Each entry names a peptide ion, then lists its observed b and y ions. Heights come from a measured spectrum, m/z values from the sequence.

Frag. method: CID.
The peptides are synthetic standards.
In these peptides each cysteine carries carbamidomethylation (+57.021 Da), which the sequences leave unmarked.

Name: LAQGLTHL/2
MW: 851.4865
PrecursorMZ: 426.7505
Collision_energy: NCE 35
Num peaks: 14
132.1019 1 y1
185.1284 31 b2
242.1499 1 y4²⁺
269.1608 8 y2
313.1870 22 b3
334.6899 100 y6²⁺
361.2032 12 b7²⁺
370.2085 33 y3
483.2926 18 y4
540.3140 82 y5
584.3402 2 b6
668.3726 58 y6
721.3992 4 b7
739.4097 12 y7

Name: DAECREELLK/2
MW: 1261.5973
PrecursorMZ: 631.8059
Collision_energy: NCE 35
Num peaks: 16
260.1969 14 y2
316.1139 2 b3
373.2809 16 y3
445.6691 5 b7²⁺
474.2526 39 y7²⁺
502.3235 19 y4
538.7739 9 y8²⁺
558.7531 3 b9²⁺
574.2924 100 y9²⁺
761.2883 15 b6
787.4672 3 y6
890.3309 40 b7
947.4979 5 y7
1003.4149 59 b8
1076.5405 3 y8
1116.4990 71 b9

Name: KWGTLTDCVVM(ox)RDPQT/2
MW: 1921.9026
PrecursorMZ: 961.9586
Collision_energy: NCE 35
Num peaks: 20
345.1768 43 y3
586.3348 10 b5
616.3049 24 y5
687.3824 10 b6
763.3403 24 y6
789.8738 62 b13²⁺
802.4094 81 b7
838.4001 19 b14²⁺
862.4088 24 y7
897.9111 43 y15²⁺
902.4294 100 b15²⁺
1061.5084 14 b9
1121.5078 76 y9
1160.5769 24 b10
1236.5348 14 y10
1307.6123 10 b11
1337.5824 24 y11
1450.6665 19 y12
1578.7404 100 b13
1608.7356 19 y14

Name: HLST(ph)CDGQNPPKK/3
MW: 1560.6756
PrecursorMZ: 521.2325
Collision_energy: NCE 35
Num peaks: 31
186.6339 1 y3²⁺
235.1603 12 y4²⁺
251.1503 27 b2
260.1018 2 b4²⁺
275.2078 3 y2
292.1818 5 y5²⁺
338.1823 4 b3
340.1171 14 b5²⁺
356.2110 2 y6²⁺
372.2605 11 y3
384.7218 100 y7²⁺
397.6306 4 b6²⁺
426.1413 14 b7²⁺
442.2352 13 y8²⁺
469.3133 76 y4
490.1706 16 b8²⁺
547.1921 13 b9²⁺
583.3562 29 y5
595.7184 5 b10²⁺
612.7576 5 y10²⁺
656.2736 30 y11²⁺
679.2269 10 b5
708.2923 6 b12²⁺
711.4148 2 y6
712.8156 16 y12²⁺
768.4363 9 y7
794.2539 38 b6
851.2753 4 b7
883.4632 3 y8
979.3339 5 b8
1093.3768 10 b9

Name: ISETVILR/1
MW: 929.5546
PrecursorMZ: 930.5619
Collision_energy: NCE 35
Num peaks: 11
288.2030 2 y2
330.1660 2 b3
401.2871 5 y3
431.2137 4 b4
500.3555 5 y4
530.2820 15 b5
601.4032 100 y5
643.3661 8 b6
730.4457 6 y6
756.4502 2 b7
817.4778 4 y7

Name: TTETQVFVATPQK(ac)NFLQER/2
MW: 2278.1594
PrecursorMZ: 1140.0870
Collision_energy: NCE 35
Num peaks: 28
432.2201 3 y3
545.3042 2 y4
561.2515 2 b5
660.3199 6 b6
692.3726 3 y5
806.4155 8 y6
807.3883 7 b7
859.9648 2 y14²⁺
906.4567 15 b8
923.9941 1 y15²⁺
924.4805 1 b16²⁺
974.5180 2 y16²⁺
976.5211 4 y7
977.4938 13 b9
1078.5415 22 b10
1104.5796 3 y8
1201.6324 100 y9
1302.6801 67 y10
1303.6528 15 b12
1373.7172 59 y11
1472.7856 22 y12
1473.7584 9 b13
1587.8013 1 b14
1619.8540 21 y13
1718.9225 4 y14
1734.8698 2 b15
1847.9537 3 b16
1976.0123 2 b17

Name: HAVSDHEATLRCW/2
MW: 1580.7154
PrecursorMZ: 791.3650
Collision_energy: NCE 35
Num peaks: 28
308.1717 10 b3
365.1278 6 y2
395.2037 2 b4
474.7121 2 b9²⁺
510.2307 41 b5
521.2289 22 y3
536.7533 3 y8²⁺
594.2667 3 y9²⁺
609.3047 20 b11²⁺
634.3130 13 y4
637.7828 4 y10²⁺
647.2896 14 b6
687.3170 40 y11²⁺
689.3201 29 b12²⁺
722.8355 60 y12²⁺
735.3607 27 y5
776.3322 24 b7
806.3978 35 y6
847.3693 14 b8
935.4404 24 y7
948.4170 6 b9
1061.5011 11 b10
1072.4993 100 y8
1187.5262 14 y9
1217.6022 12 b11
1274.5582 50 y10
1373.6267 50 y11
1444.6638 6 y12

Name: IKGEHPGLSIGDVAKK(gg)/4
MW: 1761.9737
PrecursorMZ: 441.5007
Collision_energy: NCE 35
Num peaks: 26
187.1236 1 y4³⁺
230.6475 2 y3²⁺
242.1863 1 b2
280.1818 9 y4²⁺
307.1714 2 b9³⁺
337.6952 3 y5²⁺
363.8732 2 b11³⁺
366.2060 5 y6²⁺
389.2507 10 y2
400.2312 6 y11³⁺
402.2155 4 b12³⁺
422.7480 7 y7²⁺
458.9174 2 b14³⁺
460.2878 42 y3
488.9317 1 y13³⁺
507.9388 11 y14³⁺
516.7955 13 b10²⁺
545.3062 8 b11²⁺
550.6371 43 y15³⁺
559.3562 5 y4
565.3093 5 b5
602.8196 100 b12²⁺
652.3539 16 b13²⁺
674.3832 2 y5
687.8724 1 b14²⁺
731.4046 1 y6

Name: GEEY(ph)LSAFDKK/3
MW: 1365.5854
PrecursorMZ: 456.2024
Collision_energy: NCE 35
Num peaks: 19
147.1128 1 y1
187.0713 12 b2
269.1552 1 y4²⁺
275.2078 10 y2
304.6738 2 y5²⁺
316.1139 1 b3
348.1898 3 y6²⁺
390.2347 3 y3
404.7318 2 y7²⁺
526.2466 16 y8²⁺
537.3031 6 y4
559.1436 3 b4
590.7679 100 y9²⁺
608.3402 3 y5
610.7472 1 b10²⁺
672.2277 3 b5
695.3723 2 y6
759.2597 1 b6
830.2968 3 b7

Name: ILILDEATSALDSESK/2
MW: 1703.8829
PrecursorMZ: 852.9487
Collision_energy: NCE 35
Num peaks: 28
340.2595 21 b3
363.1874 5 y3
450.2195 27 y4
453.3435 9 b4
565.2464 63 y5
568.3705 13 b5
678.3304 53 y6
683.3226 3 y13²⁺
697.4131 18 b6
739.8647 41 y14²⁺
749.3676 72 y7
768.4502 38 b7
796.4067 6 y15²⁺
836.3996 100 y8
869.4979 12 b8
937.4473 94 y9
956.5299 15 b9
1008.4844 59 y10
1027.5670 25 b10
1137.5270 40 y11
1140.6511 35 b11
1252.5540 77 y12
1255.6780 21 b12
1342.7101 9 b13
1365.6379 57 y13
1471.7527 9 b14
1478.7220 31 y14
1558.7847 4 b15

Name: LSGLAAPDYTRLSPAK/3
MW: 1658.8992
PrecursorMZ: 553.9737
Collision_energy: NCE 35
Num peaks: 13
201.1234 5 b2
258.1448 4 b3
371.2289 7 b4
442.2660 6 b5
468.2691 4 y8²⁺
513.3031 4 b6
574.3090 10 y10²⁺
610.3559 48 b7
645.3461 100 y12²⁺
701.8881 4 y13²⁺
721.8856 2 b14²⁺
730.3988 97 y14²⁺
773.9149 14 y15²⁺

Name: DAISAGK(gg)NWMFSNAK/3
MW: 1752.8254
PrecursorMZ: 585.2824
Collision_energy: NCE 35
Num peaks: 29
187.0713 6 b2
283.6503 3 y5²⁺
300.1554 15 b3
332.1928 1 y3
349.1705 3 y6²⁺
387.1874 6 b4
419.2249 7 y4
436.2170 2 b8²⁺
442.2102 6 y7²⁺
458.2245 7 b5
499.2317 4 y8²⁺
515.2460 8 b6
529.2567 12 b9²⁺
566.2933 50 y5
594.7770 4 b10²⁺
620.3006 5 y9²⁺
648.8113 45 y10²⁺
668.3112 4 b11²⁺
684.3299 25 y11²⁺
697.3338 16 y6
711.8271 3 b12²⁺
727.8459 100 y12²⁺
757.3839 6 b7
768.8486 2 b13²⁺
784.3879 54 y13²⁺
804.3672 6 b14²⁺
871.4268 3 b8
883.4131 2 y7
1057.5061 2 b9